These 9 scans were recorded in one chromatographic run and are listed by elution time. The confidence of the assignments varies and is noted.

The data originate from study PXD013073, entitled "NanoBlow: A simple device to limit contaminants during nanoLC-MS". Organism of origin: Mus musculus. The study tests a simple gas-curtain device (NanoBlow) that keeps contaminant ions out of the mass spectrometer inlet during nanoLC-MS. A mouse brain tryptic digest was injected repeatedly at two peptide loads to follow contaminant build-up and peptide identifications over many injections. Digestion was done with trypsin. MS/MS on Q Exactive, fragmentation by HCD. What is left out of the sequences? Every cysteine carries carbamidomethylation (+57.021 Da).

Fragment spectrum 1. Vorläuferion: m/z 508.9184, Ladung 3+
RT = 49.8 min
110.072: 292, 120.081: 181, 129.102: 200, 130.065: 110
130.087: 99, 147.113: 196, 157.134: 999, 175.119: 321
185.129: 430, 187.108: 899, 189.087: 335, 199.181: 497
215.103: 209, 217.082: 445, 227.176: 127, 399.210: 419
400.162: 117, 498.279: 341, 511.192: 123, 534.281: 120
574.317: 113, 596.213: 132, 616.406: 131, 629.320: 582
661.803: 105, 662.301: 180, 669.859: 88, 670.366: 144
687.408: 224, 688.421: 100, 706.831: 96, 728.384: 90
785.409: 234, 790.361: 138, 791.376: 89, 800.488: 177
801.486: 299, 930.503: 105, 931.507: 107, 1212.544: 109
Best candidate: LAQSN(-nh3)GWGVMVSHR (55%); alternatively LAQ(-nh3)SNGWGVMVSHR (15%); alternatively other (30%)
Interpreted peaks for the leading candidate:
110.072: 292 "imm(H)", 120.081: 181 "none", 129.102: 200 "none", 130.065: 110 "none"
130.087: 99 "none", 147.113: 196 "none", 157.134: 999 "a2", 175.119: 321 "y1"
185.129: 430 "b2", 187.108: 899 "internal VS", 189.087: 335 "none", 199.181: 497 "none"
215.103: 209 "none", 217.082: 445 "none", 227.176: 127 "none", 399.210: 419 "y3"
400.162: 117 "none", 498.279: 341 "y4", 511.192: 123 "none", 534.281: 120 "none"
574.317: 113 "none", 596.213: 132 "none", 616.406: 131 "none", 629.320: 582 "y5"
661.803: 105 "y12-H2O 2+", 662.301: 180 "y12-NH3 2+", 669.859: 88 "none", 670.366: 144 "none"
687.408: 224 "none", 688.421: 100 "none", 706.831: 96 "none", 728.384: 90 "y6"
785.409: 234 "y7", 790.361: 138 "none", 791.376: 89 "none", 800.488: 177 "none"
801.486: 299 "none", 930.503: 105 "none", 931.507: 107 "none", 1212.544: 109 "none"

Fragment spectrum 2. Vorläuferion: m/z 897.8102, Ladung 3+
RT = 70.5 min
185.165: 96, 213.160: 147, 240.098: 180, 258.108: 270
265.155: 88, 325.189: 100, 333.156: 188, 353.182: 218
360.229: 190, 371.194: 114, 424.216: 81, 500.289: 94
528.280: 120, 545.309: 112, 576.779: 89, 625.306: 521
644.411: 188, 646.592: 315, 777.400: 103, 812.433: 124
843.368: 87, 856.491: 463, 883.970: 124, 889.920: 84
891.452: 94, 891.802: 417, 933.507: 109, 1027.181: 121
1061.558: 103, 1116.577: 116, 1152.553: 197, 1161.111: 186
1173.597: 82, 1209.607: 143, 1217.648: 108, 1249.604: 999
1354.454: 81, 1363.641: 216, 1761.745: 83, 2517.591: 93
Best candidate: EQLAQQQ(deam)VHVEMDVAKPDLTAALR (15%); alternatively EQLAQQ(deam)QVHVEMDVAKPDLTAALR (10%); alternatively other (75%)
Interpreted peaks for the leading candidate:
185.165: 96 "none", 213.160: 147 "none", 240.098: 180 "b2-H2O", 258.108: 270 "b2"
265.155: 88 "none", 325.189: 100 "none", 333.156: 188 "none", 353.182: 218 "b3-H2O"
360.229: 190 "none", 371.194: 114 "b3", 424.216: 81 "b4-H2O", 500.289: 94 "none"
528.280: 120 "none", 545.309: 112 "none", 576.779: 89 "none", 625.306: 521 "none"
644.411: 188 "y6", 646.592: 315 "none", 777.400: 103 "none", 812.433: 124 "none"
843.368: 87 "none", 856.491: 463 "y8", 883.970: 124 "none", 889.920: 84 "none"
891.452: 94 "none", 891.802: 417 "precursor-H2O 3+", 933.507: 109 "none", 1027.181: 121 "none"
1061.558: 103 "y19 2+", 1116.577: 116 "y20-H2O 2+", 1152.553: 197 "none", 1161.111: 186 "y21 2+"
1173.597: 82 "none", 1209.607: 143 "none", 1217.648: 108 "y22 2+", 1249.604: 999 "none"
1354.454: 81 "none", 1363.641: 216 "none", 1761.745: 83 "none", 2517.591: 93 "none"

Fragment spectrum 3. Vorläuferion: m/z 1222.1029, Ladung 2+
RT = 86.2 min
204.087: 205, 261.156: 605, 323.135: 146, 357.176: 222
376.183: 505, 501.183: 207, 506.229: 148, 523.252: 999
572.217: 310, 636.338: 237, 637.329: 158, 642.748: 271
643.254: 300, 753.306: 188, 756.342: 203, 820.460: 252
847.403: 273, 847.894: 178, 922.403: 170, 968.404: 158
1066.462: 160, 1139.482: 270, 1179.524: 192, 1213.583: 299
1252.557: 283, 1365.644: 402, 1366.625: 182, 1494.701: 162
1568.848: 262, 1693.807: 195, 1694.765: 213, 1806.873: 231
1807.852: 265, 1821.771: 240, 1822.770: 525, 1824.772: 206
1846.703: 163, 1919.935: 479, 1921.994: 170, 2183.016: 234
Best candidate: IDQLECDHQLIQEALIFDNK with an M+1 precursor (85%); alternatively IDQLECDHQLIQ(deam)EALIFDNK (5%)
Interpreted peaks for the leading candidate:
204.087: 205 "none", 261.156: 605 "y2", 323.135: 146 "none", 357.176: 222 "b3"
376.183: 505 "y3", 501.183: 207 "none", 506.229: 148 "y4-NH3", 523.252: 999 "y4"
572.217: 310 "none", 636.338: 237 "y5", 637.329: 158 "none", 642.748: 271 "none"
643.254: 300 "none", 753.306: 188 "none", 756.342: 203 "none", 820.460: 252 "y7"
847.403: 273 "b14 2+", 847.894: 178 "none", 922.403: 170 "none", 968.404: 158 "none"
1066.462: 160 "none", 1139.482: 270 "b9", 1179.524: 192 "none", 1213.583: 299 "none"
1252.557: 283 "b10", 1365.644: 402 "b11", 1366.625: 182 "none", 1494.701: 162 "none"
1568.848: 262 "y13", 1693.807: 195 "b14", 1694.765: 213 "none", 1806.873: 231 "b15"
1807.852: 265 "none", 1821.771: 240 "none", 1822.770: 525 "none", 1824.772: 206 "none"
1846.703: 163 "none", 1919.935: 479 "b16", 1921.994: 170 "none", 2183.016: 234 "none"

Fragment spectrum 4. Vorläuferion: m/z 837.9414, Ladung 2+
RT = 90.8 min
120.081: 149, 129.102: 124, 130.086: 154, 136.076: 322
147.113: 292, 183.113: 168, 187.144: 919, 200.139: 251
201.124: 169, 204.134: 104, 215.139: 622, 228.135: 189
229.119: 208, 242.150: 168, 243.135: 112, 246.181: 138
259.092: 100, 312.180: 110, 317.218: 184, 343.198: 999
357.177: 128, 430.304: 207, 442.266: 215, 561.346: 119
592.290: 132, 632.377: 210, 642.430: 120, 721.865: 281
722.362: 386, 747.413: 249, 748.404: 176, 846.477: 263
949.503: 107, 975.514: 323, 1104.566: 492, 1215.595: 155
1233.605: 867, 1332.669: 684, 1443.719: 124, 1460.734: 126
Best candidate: TLQVEEEVDAMLAVK (99%)
Interpreted peaks:
120.081: 149 "none", 129.102: 124 "y1-H2O", 130.086: 154 "y1-NH3", 136.076: 322 "none"
147.113: 292 "y1", 183.113: 168 "none", 187.144: 919 "a2", 200.139: 251 "internal QV-CO"
201.124: 169 "internal VE-CO", 204.134: 104 "none", 215.139: 622 "b2", 228.135: 189 "internal QV"
229.119: 208 "internal VE", 242.150: 168 "internal LQ", 243.135: 112 "none", 246.181: 138 "y2"
259.092: 100 "internal EE", 312.180: 110 "none", 317.218: 184 "y3", 343.198: 999 "b3"
357.177: 128 "internal QVE", 430.304: 207 "y4", 442.266: 215 "b4", 561.346: 119 "y5"
592.290: 132 "none", 632.377: 210 "y6", 642.430: 120 "none", 721.865: 281 "y13-H2O 2+"
722.362: 386 "y13-NH3 2+", 747.413: 249 "y7", 748.404: 176 "none", 846.477: 263 "y8"
949.503: 107 "none", 975.514: 323 "y9", 1104.566: 492 "y10", 1215.595: 155 "y11-H2O"
1233.605: 867 "y11", 1332.669: 684 "y12", 1443.719: 124 "y13-NH3", 1460.734: 126 "y13"

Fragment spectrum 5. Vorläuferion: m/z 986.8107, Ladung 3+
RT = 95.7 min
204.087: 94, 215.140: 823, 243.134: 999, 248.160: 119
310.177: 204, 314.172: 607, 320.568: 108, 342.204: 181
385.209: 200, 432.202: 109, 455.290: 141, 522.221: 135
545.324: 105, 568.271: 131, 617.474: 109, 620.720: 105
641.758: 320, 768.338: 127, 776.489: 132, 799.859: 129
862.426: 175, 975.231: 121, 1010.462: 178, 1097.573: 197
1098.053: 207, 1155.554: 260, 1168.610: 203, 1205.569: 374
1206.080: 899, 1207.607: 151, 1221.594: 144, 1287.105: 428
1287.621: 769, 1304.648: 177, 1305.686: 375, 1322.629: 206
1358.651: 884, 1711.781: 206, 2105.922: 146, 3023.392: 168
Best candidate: LEAAYTDLQ(deam)QILESEKDLEEAEEYK (50%); alternatively LEAAYTDLQQ(deam)ILESEKDLEEAEEYK (40%)
Interpreted peaks for the leading candidate:
204.087: 94 "none", 215.140: 823 "a2", 243.134: 999 "b2", 248.160: 119 "none"
310.177: 204 "y2", 314.172: 607 "b3", 320.568: 108 "none", 342.204: 181 "none"
385.209: 200 "b4", 432.202: 109 "none", 455.290: 141 "none", 522.221: 135 "none"
545.324: 105 "none", 568.271: 131 "y4", 617.474: 109 "none", 620.720: 105 "none"
641.758: 320 "none", 768.338: 127 "y6", 776.489: 132 "none", 799.859: 129 "y13 2+"
862.426: 175 "none", 975.231: 121 "none", 1010.462: 178 "y8", 1097.573: 197 "none"
1098.053: 207 "y18 2+", 1155.554: 260 "y19 2+", 1168.610: 203 "none", 1205.569: 374 "none"
1206.080: 899 "y20 2+", 1207.607: 151 "none", 1221.594: 144 "none", 1287.105: 428 "none"
1287.621: 769 "y21 2+", 1304.648: 177 "none", 1305.686: 375 "none", 1322.629: 206 "none"
1358.651: 884 "y23 2+", 1711.781: 206 "y14", 2105.922: 146 "none", 3023.392: 168 "none"

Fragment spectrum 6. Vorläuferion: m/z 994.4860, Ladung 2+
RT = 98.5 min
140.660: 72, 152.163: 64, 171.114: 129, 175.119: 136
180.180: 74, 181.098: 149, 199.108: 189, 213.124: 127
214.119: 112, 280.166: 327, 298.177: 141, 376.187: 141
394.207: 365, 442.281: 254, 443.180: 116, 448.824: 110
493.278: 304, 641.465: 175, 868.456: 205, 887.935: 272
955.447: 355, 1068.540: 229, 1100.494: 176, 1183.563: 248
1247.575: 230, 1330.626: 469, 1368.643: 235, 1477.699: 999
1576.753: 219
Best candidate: VNPTVFFDITAD(-h2o)DEPLGR (30%); alternatively VNPTVFFDITADD(-h2o)EPLGR (30%); alternatively VNPTVFFDIT(-h2o)ADDEPLGR (15%); alternatively VNPTVFFDITADDE(-h2o)PLGR (10%)
Interpreted peaks for the leading candidate:
140.660: 72 "none", 152.163: 64 "none", 171.114: 129 "internal LG", 175.119: 136 "y1"
180.180: 74 "none", 181.098: 149 "internal PT-H2O", 199.108: 189 "internal PT", 213.124: 127 "none"
214.119: 112 "b2", 280.166: 327 "internal PTV-H2O", 298.177: 141 "internal PTV", 376.187: 141 "internal FDI"
394.207: 365 "b4-H2O", 442.281: 254 "y4", 443.180: 116 "none", 448.824: 110 "none"
493.278: 304 "b5-H2O", 641.465: 175 "none", 868.456: 205 "none", 887.935: 272 "y16 2+"
955.447: 355 "y9", 1068.540: 229 "y10", 1100.494: 176 "none", 1183.563: 248 "y11"
1247.575: 230 "none", 1330.626: 469 "y12", 1368.643: 235 "none", 1477.699: 999 "y13"
1576.753: 219 "y14"

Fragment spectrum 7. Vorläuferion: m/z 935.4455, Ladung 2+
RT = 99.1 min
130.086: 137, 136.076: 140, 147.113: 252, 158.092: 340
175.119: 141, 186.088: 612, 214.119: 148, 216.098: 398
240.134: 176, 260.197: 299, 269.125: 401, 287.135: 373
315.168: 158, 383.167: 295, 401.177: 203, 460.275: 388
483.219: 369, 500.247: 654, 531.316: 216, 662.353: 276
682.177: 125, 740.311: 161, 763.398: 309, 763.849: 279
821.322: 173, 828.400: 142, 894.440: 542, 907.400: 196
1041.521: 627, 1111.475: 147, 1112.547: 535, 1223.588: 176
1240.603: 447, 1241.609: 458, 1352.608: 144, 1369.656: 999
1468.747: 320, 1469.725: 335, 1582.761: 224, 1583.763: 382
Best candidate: NATNVEQAFMTMAAEIK with an M+1 precursor (90%)
Interpreted peaks:
130.086: 137 "y1-NH3", 136.076: 140 "none", 147.113: 252 "y1", 158.092: 340 "a2"
175.119: 141 "none", 186.088: 612 "b2", 214.119: 148 "internal NV", 216.098: 398 "internal TN"
240.134: 176 "none", 260.197: 299 "y2", 269.125: 401 "b3-H2O", 287.135: 373 "b3"
315.168: 158 "internal TNV", 383.167: 295 "b4-H2O", 401.177: 203 "b4", 460.275: 388 "y4"
483.219: 369 "b5-NH3", 500.247: 654 "b5", 531.316: 216 "y5", 662.353: 276 "y6"
682.177: 125 "none", 740.311: 161 "b7-NH3", 763.398: 309 "y7", 763.849: 279 "none"
821.322: 173 "none", 828.400: 142 "none", 894.440: 542 "y8", 907.400: 196 "none"
1041.521: 627 "y9", 1111.475: 147 "none", 1112.547: 535 "y10", 1223.588: 176 "y11-NH3"
1240.603: 447 "y11", 1241.609: 458 "y11 M+1", 1352.608: 144 "y12-NH3", 1369.656: 999 "y12"
1468.747: 320 "none", 1469.725: 335 "none", 1582.761: 224 "y14", 1583.763: 382 "y14 M+1"

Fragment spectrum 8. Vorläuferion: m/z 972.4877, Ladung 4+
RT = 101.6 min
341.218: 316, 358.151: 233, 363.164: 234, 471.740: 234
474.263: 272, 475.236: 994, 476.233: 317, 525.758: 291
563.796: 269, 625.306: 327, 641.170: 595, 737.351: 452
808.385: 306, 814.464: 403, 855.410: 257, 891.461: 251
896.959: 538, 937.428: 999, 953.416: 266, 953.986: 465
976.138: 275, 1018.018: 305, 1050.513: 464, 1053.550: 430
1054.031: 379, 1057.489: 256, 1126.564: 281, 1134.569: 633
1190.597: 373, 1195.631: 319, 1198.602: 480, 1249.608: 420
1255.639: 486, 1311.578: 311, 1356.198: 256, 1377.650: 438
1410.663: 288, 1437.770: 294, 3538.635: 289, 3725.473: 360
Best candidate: VHEEEIAELQAQIQYAQ(deam)ISVEM(ox)DVSSKPDLSAALK (45%); alternatively VHEEEIAELQAQIQYAQISVEM(ox)DVSSKPDLSAALK with an M+1 precursor (15%); alternatively VHEEEIAELQAQIQ(deam)YAQISVEM(ox)DVSSKPDLSAALK (5%); alternatively other (35%)
Interpreted peaks for the leading candidate:
341.218: 316 "none", 358.151: 233 "none", 363.164: 234 "none", 471.740: 234 "none"
474.263: 272 "none", 475.236: 994 "none", 476.233: 317 "none", 525.758: 291 "b9 2+"
563.796: 269 "none", 625.306: 327 "b11 2+", 641.170: 595 "none", 737.351: 452 "b6"
808.385: 306 "b7", 814.464: 403 "y8", 855.410: 257 "none", 891.461: 251 "none"
896.959: 538 "y17 2+", 937.428: 999 "b8", 953.416: 266 "none", 953.986: 465 "none"
976.138: 275 "none", 1018.018: 305 "y19 2+", 1050.513: 464 "b9", 1053.550: 430 "y20 2+"
1054.031: 379 "none", 1057.489: 256 "none", 1126.564: 281 "y21-NH3 2+", 1134.569: 633 "none"
1190.597: 373 "y22-NH3 2+", 1195.631: 319 "none", 1198.602: 480 "none", 1249.608: 420 "b11"
1255.639: 486 "y23 2+", 1311.578: 311 "none", 1356.198: 256 "none", 1377.650: 438 "b12"
1410.663: 288 "none", 1437.770: 294 "none", 3538.635: 289 "none", 3725.473: 360 "none"

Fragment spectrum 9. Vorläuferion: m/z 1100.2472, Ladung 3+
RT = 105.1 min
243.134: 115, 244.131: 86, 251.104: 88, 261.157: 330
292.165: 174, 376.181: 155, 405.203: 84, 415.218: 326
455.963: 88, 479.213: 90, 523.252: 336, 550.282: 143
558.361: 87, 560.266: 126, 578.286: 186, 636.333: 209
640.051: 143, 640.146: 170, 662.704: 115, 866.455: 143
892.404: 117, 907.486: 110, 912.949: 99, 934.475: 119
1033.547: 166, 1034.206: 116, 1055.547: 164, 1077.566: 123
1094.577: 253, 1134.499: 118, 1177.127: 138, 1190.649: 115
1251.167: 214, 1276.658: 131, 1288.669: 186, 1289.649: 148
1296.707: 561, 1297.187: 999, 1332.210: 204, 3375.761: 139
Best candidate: SIVDYKPSLDLLEQ(deam)QHQLIQEALIFDNK (40%); alternatively SIVDYKPSLDLLEQQ(deam)HQLIQEALIFDNK (35%); alternatively other (25%)
Interpreted peaks for the leading candidate:
243.134: 115 "internal LE", 244.131: 86 "y2-NH3", 251.104: 88 "none", 261.157: 330 "y2"
292.165: 174 "internal YK", 376.181: 155 "y3", 405.203: 84 "none", 415.218: 326 "b4"
455.963: 88 "none", 479.213: 90 "none", 523.252: 336 "y4", 550.282: 143 "none"
558.361: 87 "none", 560.266: 126 "b5-H2O", 578.286: 186 "b5", 636.333: 209 "y5"
640.051: 143 "none", 640.146: 170 "none", 662.704: 115 "none", 866.455: 143 "none"
892.404: 117 "none", 907.486: 110 "none", 912.949: 99 "none", 934.475: 119 "b16 2+"
1033.547: 166 "y26 3+", 1034.206: 116 "none", 1055.547: 164 "none", 1077.566: 123 "y9"
1094.577: 253 "precursor-NH3 3+", 1134.499: 118 "none", 1177.127: 138 "none", 1190.649: 115 "y10"
1251.167: 214 "none", 1276.658: 131 "none", 1288.669: 186 "y22-NH3 2+", 1289.649: 148 "none"
1296.707: 561 "none", 1297.187: 999 "y22 2+", 1332.210: 204 "b23 2+", 3375.761: 139 "none"